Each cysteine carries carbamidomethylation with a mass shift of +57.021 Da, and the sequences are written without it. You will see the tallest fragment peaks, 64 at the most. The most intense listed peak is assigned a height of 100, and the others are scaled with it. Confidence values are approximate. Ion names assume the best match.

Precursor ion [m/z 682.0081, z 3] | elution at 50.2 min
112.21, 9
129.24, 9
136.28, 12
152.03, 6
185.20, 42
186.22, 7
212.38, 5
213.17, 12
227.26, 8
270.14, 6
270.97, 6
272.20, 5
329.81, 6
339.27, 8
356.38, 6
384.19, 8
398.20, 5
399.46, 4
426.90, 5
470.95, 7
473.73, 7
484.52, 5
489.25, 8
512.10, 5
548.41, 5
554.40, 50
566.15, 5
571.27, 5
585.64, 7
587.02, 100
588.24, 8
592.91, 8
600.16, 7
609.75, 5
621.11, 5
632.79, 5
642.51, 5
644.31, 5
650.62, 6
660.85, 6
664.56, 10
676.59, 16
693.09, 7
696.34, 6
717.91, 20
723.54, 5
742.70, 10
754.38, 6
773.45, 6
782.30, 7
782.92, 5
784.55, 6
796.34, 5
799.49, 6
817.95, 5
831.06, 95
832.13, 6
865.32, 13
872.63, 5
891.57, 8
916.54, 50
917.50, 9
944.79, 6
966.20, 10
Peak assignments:
473.73  y9++
587.02  y11++
717.91  y13++
831.06  y15++
554.40  y15+++
916.54  y17++
966.20  y18++
213.17  b2
270.14  b3
384.19  b4
185.20  a2
Suggested sequence: LVGNPEFDPEAEGSSAIRR (0.99)
Modifications: none
Chemical formula: C87H138N26O31
Calculated mass: 2043.0021 Da
Mass error: +0.2 ppm
Cleavages seen: 7 of 18
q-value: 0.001
Neutral mass: 2043.002 Da
Order not fixed by the main ion series: P5-E6, F7-D8, P9-E10, A11-R19

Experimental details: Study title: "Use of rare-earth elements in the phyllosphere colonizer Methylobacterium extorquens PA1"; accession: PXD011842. The sample material stems from Methylorubrum extorquens PA1. Recorded for this sample: strain: PA1; material: bacterial cells. The digesting enzyme was trypsin. Acquisition: HCD on Orbitrap Fusion. The fragment scans are low resolution (about ±0.5 m/z).